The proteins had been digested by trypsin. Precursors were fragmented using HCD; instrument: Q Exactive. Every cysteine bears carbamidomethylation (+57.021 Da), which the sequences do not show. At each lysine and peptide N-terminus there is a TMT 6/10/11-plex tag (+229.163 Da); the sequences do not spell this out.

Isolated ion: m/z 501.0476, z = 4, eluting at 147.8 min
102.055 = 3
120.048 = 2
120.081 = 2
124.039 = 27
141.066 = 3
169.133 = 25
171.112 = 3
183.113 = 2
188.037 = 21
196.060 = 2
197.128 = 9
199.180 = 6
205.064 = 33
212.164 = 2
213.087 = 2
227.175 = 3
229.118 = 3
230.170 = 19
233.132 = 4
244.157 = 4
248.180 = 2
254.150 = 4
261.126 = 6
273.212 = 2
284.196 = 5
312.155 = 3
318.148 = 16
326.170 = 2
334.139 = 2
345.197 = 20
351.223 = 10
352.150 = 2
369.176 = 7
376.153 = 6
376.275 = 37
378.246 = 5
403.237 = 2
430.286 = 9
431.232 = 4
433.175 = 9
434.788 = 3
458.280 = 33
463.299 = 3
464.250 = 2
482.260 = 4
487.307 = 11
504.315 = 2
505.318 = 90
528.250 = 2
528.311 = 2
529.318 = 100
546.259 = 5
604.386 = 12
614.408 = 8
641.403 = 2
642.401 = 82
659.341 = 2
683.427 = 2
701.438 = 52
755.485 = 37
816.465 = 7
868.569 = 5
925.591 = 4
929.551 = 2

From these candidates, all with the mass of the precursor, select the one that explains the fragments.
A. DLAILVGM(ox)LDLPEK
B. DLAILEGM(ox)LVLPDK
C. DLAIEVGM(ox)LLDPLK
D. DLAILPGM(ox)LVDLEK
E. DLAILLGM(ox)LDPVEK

E = DLAILLGM(ox)LDPVEK. Matched b and y ions by option: 7 for A, 8 for B, 7 for C, 7 for D and 14 for E.

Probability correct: 99%
Fragment annotation: imm E = 102.055 | internal PV-CO = 169.133 | internal LG = 171.112 | internal PV = 197.128 | internal IL-CO = 199.180 | internal GM(ox) = 205.064 | internal DP = 213.087 | internal IL = 227.175 | internal LD = 229.118 | whole tag = 230.170 | internal M(ox)L-CO = 233.132 | y2-H2O++ = 244.157 | internal M(ox)L = 261.126 | internal LLG = 284.196 | internal DPV = 312.155 | internal LGM(ox) = 318.148 | internal LDP = 326.170 | b1 = 345.197 | y4++ = 351.223 | internal M(ox)LD = 376.153 | y1 = 376.275 | a2 = 430.286 | internal LLGM(ox) = 431.232 | internal GM(ox)LD = 433.175 | b2 = 458.280 | y2-H2O = 487.307 | y2 = 505.318 | b3 = 529.318 | y3 = 604.386 | a4 = 614.408 | b4 = 642.401 | y4-H2O = 683.427 | y4 = 701.438 | b5 = 755.485 | y5 = 816.465 | b6 = 868.569 | b7 = 925.591 | y6 = 929.551